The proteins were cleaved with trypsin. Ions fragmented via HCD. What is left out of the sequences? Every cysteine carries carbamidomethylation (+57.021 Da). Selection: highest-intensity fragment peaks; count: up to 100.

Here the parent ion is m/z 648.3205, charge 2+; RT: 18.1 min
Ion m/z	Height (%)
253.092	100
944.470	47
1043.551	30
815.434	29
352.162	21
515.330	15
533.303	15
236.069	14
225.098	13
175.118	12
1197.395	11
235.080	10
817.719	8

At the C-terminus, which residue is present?
Arginine, R.

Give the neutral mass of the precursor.
It comes to 1294.626 Da, via (m/z − 1.00728) × 2.

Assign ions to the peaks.
175.118: y1
225.098: a2
235.080: b2-H2O
253.092: b2
352.162: b3
515.330: y4
815.434: y7
944.470: y8
1043.551: y9

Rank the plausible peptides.
* DHVEGQDQLVR (confidence 99%)

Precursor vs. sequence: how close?
Referenced to the computed m/z of 648.3206, the error is -0.1 ppm.

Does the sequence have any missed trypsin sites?
None present.

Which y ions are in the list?
y1, y4, y7, y8 and y9.

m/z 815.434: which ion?
m/z 815.434 is identified as y7, representing the last 7 residues (GQDQLVR), charge 1+.